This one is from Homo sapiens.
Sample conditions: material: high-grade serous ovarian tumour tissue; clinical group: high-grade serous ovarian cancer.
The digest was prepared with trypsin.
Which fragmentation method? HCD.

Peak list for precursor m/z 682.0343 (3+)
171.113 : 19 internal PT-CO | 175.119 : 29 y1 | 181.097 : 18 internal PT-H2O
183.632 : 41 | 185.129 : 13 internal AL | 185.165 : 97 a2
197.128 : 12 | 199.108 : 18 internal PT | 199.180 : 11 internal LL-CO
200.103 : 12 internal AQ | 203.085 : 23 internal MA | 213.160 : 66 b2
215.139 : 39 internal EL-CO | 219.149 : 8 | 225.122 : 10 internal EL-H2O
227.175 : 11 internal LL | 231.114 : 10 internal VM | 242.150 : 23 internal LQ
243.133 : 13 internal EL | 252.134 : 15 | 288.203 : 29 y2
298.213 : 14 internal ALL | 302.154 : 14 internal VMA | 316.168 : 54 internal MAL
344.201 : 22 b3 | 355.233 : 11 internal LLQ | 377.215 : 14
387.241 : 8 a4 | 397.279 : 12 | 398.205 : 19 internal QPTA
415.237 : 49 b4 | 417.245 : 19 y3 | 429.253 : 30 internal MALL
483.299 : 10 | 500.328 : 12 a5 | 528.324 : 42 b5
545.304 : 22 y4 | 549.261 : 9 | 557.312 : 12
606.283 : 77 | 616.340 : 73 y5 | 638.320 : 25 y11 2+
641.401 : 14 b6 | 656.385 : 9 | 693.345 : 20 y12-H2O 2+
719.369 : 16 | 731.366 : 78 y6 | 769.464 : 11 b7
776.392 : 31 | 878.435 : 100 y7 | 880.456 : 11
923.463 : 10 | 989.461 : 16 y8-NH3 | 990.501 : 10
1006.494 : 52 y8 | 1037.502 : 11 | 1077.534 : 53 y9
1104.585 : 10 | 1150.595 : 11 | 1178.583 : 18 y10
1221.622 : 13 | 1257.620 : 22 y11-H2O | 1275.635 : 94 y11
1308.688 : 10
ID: IVMALLQPTAQFDAQELR [near certain, 99%]
Modifications: none
Calculated monoisotopic mass: 2043.0823 Da
Error: -0.6 ppm
Species: Homo sapiens
Neutral mass: 2043.081 Da
Order not fixed by the main ion series: I1-V2